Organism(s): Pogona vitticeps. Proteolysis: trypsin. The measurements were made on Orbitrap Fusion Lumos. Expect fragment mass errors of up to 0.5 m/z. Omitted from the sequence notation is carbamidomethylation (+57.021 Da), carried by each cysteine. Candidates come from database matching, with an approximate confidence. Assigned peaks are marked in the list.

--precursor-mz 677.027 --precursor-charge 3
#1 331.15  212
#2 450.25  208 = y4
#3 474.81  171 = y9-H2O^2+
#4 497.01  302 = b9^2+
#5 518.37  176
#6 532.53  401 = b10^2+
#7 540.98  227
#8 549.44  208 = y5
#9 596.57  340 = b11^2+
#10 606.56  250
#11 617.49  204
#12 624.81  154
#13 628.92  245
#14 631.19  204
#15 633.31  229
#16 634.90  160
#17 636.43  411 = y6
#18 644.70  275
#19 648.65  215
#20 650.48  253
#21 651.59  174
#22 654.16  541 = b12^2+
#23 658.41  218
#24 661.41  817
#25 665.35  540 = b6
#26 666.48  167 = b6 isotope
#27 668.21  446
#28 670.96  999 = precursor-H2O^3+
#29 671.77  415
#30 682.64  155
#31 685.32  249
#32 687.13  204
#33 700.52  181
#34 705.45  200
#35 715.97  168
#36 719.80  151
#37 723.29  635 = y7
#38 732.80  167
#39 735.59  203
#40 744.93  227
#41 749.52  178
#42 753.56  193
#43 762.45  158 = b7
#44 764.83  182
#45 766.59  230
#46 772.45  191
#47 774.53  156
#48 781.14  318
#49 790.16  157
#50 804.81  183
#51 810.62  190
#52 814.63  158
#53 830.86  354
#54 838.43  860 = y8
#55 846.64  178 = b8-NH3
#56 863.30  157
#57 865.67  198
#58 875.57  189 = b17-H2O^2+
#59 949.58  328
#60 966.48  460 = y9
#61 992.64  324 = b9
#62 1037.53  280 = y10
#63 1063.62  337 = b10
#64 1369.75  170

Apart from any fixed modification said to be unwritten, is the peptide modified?
No, none.

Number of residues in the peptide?
19 residues long.

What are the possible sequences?
LGKRPLPTEAQDSSVTSSR - secure

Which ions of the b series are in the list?
b6, b7, b9, b10, b11 and b12.

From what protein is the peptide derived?
Uncharacterized protein C19orf47 homolog (C9H19orf47, A0ABM5ESP9), residues 335 to 353.